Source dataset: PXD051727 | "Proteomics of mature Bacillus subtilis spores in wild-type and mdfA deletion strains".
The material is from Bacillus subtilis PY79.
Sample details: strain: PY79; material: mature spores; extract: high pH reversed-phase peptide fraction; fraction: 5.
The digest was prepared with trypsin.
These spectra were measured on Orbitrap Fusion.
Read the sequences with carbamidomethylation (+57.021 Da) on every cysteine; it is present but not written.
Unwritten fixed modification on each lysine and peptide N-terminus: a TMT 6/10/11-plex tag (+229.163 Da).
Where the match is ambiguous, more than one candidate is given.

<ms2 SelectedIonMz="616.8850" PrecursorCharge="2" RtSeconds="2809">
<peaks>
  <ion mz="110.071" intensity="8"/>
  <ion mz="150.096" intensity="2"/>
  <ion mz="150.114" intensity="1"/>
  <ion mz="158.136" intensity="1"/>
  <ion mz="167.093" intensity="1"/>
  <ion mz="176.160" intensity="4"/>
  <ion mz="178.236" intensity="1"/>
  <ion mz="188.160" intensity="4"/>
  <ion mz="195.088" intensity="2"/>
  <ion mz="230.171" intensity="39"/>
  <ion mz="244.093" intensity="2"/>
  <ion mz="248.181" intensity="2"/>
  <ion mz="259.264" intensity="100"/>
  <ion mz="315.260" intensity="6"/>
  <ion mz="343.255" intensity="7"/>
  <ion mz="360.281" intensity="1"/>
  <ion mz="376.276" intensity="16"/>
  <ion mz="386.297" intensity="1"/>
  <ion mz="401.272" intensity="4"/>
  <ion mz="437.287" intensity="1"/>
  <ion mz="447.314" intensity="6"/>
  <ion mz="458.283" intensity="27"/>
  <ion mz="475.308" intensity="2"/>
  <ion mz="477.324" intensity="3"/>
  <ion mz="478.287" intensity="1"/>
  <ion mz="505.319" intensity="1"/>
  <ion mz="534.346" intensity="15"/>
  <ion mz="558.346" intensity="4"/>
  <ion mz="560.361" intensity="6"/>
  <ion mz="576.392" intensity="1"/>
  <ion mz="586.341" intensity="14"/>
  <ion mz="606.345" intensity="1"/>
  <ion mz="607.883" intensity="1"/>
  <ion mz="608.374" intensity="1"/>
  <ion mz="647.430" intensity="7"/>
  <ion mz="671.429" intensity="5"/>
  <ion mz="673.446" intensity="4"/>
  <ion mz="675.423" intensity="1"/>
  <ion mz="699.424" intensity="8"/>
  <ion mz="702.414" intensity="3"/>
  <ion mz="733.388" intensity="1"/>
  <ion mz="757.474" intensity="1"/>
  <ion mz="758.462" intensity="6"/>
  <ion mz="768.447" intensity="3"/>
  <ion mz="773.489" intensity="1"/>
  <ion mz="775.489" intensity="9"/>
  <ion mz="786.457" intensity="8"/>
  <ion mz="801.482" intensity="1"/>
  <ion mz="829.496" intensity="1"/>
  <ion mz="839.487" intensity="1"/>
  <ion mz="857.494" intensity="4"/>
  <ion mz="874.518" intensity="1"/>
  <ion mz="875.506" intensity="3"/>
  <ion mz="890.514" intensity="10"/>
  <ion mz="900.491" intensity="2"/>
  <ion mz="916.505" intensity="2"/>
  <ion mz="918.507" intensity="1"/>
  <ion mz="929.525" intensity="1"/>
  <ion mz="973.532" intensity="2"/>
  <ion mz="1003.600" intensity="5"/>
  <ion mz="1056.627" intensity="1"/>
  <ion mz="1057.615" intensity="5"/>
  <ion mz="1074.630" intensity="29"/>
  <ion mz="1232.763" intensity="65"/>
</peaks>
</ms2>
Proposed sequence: LDQLSAK (confidence 99%)
Modified residues: only the fixed ones
Molecular formula: C49[13C]8H99N11[15N]2O16
Calculated monoisotopic mass: 1231.7542 Da
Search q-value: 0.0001
Organism: Bacillus subtilis
Residues the ladder does not order: none
Identified fragments:
1232.763,p+
230.171,tag ion
458.283,b2+
376.276,y1+
534.346,y3+
586.341,b3+
890.514,y6+
775.489,y5+
699.424,b4+
786.457,b5+
647.430,y4+
343.255,b1+
447.314,y2+
315.260,a1+
758.462,y5-NH3+
671.429,a4+
857.494,b6+
558.346,a3+
768.447,b5-H2O+
829.496,a6+
757.474,y5-H2O+
608.374,p-NH3++
839.487,b6-H2O+
607.883,p-H2O++